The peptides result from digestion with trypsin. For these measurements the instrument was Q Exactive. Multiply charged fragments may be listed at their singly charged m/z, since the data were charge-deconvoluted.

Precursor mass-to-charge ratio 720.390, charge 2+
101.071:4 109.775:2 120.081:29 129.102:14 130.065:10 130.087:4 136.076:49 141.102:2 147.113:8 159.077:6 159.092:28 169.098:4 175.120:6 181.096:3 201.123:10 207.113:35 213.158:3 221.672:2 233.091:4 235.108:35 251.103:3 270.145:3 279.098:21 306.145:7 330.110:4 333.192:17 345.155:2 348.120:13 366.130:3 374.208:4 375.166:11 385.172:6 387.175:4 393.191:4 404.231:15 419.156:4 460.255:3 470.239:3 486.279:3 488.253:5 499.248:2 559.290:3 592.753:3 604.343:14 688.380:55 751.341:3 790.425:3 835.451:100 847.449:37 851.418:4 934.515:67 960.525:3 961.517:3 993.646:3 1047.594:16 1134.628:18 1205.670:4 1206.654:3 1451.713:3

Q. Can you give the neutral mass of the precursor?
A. The expression (m/z − 1.00728) × 2 evaluates to 1438.765 Da.

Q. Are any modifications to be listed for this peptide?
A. Negative.

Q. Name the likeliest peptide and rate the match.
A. SFASLVFPVVSMR (prob. 0.99)

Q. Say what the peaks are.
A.
120.081 → Imm-F
159.077 → internal AS
175.120 → y1
201.123 → internal SL
207.113 → a2
213.158 → internal LV
235.108 → b2
306.145 → b3
375.166 → b4-H2O
393.191 → y3
488.253 → b5-H2O
688.380 → y6
835.451 → y7
934.515 → y8
1047.594 → b10
1134.628 → b11
1205.670 → y11

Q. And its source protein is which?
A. IC97/Casc1 N-terminal domain-containing protein (Tb04.5E12.1080, Q57ZZ4), residues 278 to 290.

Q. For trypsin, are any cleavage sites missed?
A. None present.